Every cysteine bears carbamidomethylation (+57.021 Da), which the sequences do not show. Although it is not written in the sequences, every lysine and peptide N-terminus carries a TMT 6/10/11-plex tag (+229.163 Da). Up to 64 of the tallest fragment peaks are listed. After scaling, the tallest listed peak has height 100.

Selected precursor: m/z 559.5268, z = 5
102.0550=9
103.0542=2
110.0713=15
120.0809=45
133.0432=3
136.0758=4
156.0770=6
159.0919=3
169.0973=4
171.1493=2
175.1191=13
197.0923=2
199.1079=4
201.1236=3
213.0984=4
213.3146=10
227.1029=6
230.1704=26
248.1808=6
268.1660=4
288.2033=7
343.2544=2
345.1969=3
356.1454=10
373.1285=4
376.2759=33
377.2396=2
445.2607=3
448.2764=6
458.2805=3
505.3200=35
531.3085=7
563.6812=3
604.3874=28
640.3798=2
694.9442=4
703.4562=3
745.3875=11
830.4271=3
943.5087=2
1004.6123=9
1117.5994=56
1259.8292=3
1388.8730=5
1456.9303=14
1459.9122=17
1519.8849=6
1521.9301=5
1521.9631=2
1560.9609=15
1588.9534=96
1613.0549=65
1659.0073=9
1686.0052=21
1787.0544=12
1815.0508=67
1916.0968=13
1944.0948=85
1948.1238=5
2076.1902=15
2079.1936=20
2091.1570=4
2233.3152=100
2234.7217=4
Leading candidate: SKKVEEAEPEEFVVEK
Confidence: confident
Competing matches: none close
Modified residues: only the fixed ones | Elemental formula: C115[13C]16H213N23[15N]4O38 | Error: -0.2 ppm | Matched intensity: 55% | Backbone bonds with an ion: 11 of 15 | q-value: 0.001 | Protein match: Chromobox protein homolog 3 (CBX3, Q13185) | Position in protein: 19-34 | Protein's organism: Homo sapiens | Order not fixed by the main ion series: S1-E5
Marked peaks:
102.06 imm. E
120.08 imm. F
199.11 int EP-CO
227.10 int EP
230.17 whole tag
356.15 int EPE
376.28 y1
505.32 y2
604.39 y3
694.94 b6++
703.46 y4
1259.83 b5
1388.87 b6
1459.91 b7
1560.96 a8
1588.95 b8
1686.01 b9
1787.05 a10
1815.05 b10
1916.10 a11
1944.09 b11
2091.16 b12

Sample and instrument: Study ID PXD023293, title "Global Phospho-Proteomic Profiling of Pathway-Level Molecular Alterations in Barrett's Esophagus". Sample origin: Homo sapiens. Digestion protease: trypsin. Mass spectrometer used: Q Exactive HF-X. Charge deconvolution was applied to those fragments whose charge was readable.